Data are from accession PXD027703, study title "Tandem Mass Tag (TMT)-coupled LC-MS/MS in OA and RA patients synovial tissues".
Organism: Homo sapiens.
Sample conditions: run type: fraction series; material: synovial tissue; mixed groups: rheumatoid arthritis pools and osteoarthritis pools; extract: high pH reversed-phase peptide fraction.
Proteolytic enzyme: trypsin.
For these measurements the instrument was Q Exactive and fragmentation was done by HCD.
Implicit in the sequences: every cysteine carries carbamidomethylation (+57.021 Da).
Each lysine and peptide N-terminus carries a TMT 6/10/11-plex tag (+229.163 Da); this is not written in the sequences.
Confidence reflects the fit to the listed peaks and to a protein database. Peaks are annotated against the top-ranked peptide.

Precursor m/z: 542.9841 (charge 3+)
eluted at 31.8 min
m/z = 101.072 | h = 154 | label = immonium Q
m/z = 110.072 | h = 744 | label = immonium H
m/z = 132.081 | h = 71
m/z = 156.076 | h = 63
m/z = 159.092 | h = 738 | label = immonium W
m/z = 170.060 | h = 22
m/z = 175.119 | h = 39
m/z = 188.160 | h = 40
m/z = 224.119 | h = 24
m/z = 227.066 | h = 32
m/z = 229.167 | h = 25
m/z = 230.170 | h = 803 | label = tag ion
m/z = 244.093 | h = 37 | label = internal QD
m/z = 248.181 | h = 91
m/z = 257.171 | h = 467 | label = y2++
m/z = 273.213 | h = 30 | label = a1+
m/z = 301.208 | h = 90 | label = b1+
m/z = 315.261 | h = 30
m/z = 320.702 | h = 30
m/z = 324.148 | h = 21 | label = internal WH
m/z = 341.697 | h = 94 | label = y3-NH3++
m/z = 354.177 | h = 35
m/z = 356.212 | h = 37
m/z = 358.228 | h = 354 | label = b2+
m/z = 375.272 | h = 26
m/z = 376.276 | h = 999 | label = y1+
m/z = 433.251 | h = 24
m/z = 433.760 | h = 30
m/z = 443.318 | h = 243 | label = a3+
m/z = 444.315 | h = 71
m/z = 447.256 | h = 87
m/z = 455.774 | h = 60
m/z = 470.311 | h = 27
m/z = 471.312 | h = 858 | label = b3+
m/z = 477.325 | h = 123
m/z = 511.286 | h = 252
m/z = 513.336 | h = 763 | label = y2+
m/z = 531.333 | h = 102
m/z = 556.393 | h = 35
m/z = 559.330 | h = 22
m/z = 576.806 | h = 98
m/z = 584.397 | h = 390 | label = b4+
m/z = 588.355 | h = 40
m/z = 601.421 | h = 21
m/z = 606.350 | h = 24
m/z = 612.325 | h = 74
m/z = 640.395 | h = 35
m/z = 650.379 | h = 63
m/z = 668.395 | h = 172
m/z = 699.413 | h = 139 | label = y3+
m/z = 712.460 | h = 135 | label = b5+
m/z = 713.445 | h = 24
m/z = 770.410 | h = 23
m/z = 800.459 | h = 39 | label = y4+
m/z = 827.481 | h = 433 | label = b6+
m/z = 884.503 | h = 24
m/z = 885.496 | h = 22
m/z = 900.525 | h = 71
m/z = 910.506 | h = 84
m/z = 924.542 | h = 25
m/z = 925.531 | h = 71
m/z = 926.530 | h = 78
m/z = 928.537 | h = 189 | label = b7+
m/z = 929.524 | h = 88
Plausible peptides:
1. AGIIQDTWHK (prob. 0.99)
PTMs: only the fixed ones | Explained intensity: 76% | Bonds covered: 9 of 9 | From protein: Ribosome-binding protein 1 (RRBP1, Q9P2E9) | Taxon: Homo sapiens | Neutral mass: 1625.930 Da | Stretches of unproven order: none